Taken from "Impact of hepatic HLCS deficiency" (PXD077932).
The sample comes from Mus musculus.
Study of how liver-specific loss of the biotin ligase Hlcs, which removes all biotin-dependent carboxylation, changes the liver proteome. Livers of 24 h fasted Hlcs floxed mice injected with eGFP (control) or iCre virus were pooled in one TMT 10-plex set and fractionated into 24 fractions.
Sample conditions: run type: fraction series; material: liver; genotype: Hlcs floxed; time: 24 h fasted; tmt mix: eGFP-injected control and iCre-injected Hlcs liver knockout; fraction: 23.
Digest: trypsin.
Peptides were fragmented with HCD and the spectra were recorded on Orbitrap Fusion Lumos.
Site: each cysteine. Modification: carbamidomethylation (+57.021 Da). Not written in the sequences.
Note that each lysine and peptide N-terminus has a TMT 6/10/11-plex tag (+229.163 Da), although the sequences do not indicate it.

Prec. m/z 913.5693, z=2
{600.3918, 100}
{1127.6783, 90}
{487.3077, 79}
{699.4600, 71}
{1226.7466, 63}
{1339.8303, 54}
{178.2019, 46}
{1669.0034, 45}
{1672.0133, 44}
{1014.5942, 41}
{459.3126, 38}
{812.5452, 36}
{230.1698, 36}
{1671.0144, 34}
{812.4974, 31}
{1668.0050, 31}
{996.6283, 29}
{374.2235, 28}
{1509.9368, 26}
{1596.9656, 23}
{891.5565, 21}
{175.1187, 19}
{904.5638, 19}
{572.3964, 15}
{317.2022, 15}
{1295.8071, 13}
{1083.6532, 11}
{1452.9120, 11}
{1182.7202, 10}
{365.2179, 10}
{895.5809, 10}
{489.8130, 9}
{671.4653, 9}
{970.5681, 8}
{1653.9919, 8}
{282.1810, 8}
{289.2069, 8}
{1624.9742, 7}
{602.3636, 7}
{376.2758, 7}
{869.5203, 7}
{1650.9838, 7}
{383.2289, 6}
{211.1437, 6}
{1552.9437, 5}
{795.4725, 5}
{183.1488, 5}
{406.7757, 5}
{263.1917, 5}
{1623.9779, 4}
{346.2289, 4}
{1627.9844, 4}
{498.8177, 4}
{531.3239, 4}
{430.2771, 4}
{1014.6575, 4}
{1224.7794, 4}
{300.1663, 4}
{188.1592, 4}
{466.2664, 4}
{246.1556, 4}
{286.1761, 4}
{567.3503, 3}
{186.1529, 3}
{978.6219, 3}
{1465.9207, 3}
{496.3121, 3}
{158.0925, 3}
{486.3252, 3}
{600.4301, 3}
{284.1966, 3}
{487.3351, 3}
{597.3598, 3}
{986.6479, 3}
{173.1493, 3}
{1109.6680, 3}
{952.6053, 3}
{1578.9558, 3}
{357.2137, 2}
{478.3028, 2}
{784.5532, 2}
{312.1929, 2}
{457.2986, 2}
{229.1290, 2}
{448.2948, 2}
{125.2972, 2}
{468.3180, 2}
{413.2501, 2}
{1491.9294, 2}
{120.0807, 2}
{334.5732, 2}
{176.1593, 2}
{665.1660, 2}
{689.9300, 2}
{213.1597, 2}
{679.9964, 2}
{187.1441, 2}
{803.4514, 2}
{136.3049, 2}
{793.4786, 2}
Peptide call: SGLLVLTTPLATLAAR
Confidence in the match: confident, 99%
Modified residues: only the fixed ones | Elemental formula: C80[13C]4H149N20[15N]O23 | Calculated monoisotopic mass: 1825.1240 Da | Matched intensity: 68% | Backbone bonds with an ion: 13 of 15 | Protein: Bifunctional coenzyme A synthase (Coasy, Q9DBL7) | Taxon: Mus musculus | Measured neutral mass: 1825.124 Da
Peak annotations: 600.3918: b4 | 1127.6783: y11 | 487.3077: b3 | 699.4600: b5 | 1226.7466: y12 | 1339.8303: y13 | 1014.5942: y10 | 459.3126: a3 | 812.5452: b6 | 230.1698: whole tag | 812.4974: y8 | 996.6283: b8-H2O | 374.2235: b2 | 1509.9368: b13 | 175.1187: y1 | 904.5638: p-H2O++ | 572.3964: a4 | 317.2022: b1 | 1295.8071: b11 | 1452.9120: y14 | 895.5809: b7-H2O | 671.4653: a5 | 282.1810: int(PLA) | 289.2069: a1 | 602.3636: y6 | 383.2289: int(TPLA) | 211.1437: int(PL) | 795.4725: y8-NH3 | 183.1488: int(PL-CO) | 346.2289: a2 | 531.3239: y5 | 430.2771: y4 | 1224.7794: b10 | 300.1663: y3-NH3 | 246.1556: y2 | 286.1761: int(LAT) | 567.3503: int(PLATLA) | 496.3121: int(PLATL) | 158.0925: y1-NH3 | 284.1966: int(GLL) | 1109.6680: y11-H2O | 357.2137: int(ATLA) | 784.5532: a6 | 312.1929: int(TPL) | 229.1290: y2-NH3 | 413.2501: y4-NH3 | 1491.9294: b13-H2O | 213.1597: int(LV)